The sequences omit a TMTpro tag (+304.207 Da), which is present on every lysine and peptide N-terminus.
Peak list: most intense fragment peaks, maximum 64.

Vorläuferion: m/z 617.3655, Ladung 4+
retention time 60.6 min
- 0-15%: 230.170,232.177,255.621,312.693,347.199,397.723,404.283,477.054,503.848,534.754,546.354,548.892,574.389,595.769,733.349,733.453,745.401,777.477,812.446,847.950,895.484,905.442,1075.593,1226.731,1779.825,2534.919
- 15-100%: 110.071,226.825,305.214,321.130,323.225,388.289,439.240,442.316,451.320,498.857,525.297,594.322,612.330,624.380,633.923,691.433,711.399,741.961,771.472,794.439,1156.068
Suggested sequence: GYSVTTATDGNVLKK - firm, 99%
Elemental formula: C91[13C]21H187N21[15N]6O33
Intensity explained: 44%
Backbone bonds with an ion: 11 of 14
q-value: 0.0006
Precursor neutral mass: 2465.433 Da
Order not shown by the fragments: G1-Y2, G10-V12
Fragment annotation: 305.21 (intact tag), 442.32 (y2²⁺), 451.32 (y1), 498.86 (y3²⁺), 525.30 (b2), 594.32 (b3-H2O), 612.33 (b3), 633.92 (y6²⁺), 691.43 (y7²⁺), 711.40 (b4), 733.45 (y8-NH3²⁺), 741.96 (y8²⁺), 777.48 (y9²⁺), 794.44 (b5-H2O), 812.45 (b5), 895.48 (b6-H2O)

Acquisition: The proteins were cleaved with trypsin. Acquisition was done on Orbitrap Fusion Lumos.